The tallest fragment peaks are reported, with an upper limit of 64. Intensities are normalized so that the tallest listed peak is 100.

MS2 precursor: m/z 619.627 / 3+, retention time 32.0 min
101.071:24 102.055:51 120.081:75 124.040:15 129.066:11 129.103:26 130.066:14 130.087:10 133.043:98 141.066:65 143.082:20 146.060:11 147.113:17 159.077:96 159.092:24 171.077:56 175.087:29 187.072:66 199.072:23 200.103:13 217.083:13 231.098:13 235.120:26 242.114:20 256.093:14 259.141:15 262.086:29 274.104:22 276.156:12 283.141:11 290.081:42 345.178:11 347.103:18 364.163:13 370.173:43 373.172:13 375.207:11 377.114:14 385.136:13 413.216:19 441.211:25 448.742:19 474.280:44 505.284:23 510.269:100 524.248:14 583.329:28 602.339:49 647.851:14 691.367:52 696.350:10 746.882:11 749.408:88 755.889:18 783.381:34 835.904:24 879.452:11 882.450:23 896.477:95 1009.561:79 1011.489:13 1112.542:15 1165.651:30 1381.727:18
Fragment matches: immonium Q (101.07); immonium E (102.06); immonium F (120.08); y(1)-H2O (129.10); y(1)-NH3 (130.09); immonium C(cam) (133.04); y(1) (147.11); a(2) (159.08); b(2) (187.07); Q[Deamidated]S-H2O internal (199.07); Q[Deamidated]S internal (217.08); SEG-H2O internal (256.09); EC[Carbamidomethyl]-CO internal (262.09); SEG internal (274.10); EC[Carbamidomethyl] internal (290.08); b(3) (347.10); SEGV internal (373.17); y(6) 2+ (375.21); C[Carbamidomethyl]Q[Deamidated]S internal (377.11); y(7) 2+ (448.74); y(4) (474.28); y(8) 2+ (505.28); y(10) 2+ (583.33); y(5) (602.34); y(11) 2+ (647.85); y(12) 2+ (691.37); y(13)-H2O 2+ (746.88); y(6) (749.41); y(13) 2+ (755.89); y(14) 2+ (835.90); y(7)-NH3 (879.45); y(7) (896.48); y(8) (1009.56); y(10) (1165.65); y(12) (1381.73)
Best candidate: GEC[Carbamidomethyl]Q[Deamidated]SEGVLFFQGNRK (firm, 98%)
Elemental formula: C79H121N23O27S
Backbone bonds with an ion: 11 of 15
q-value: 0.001
Measured neutral mass: 1855.859 Da

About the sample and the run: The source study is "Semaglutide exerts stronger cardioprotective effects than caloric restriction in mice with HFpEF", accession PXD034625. The sample analysed here came from Mus musculus. Sample conditions: material: blood plasma. Digestion: trypsin. Frag. method: HCD.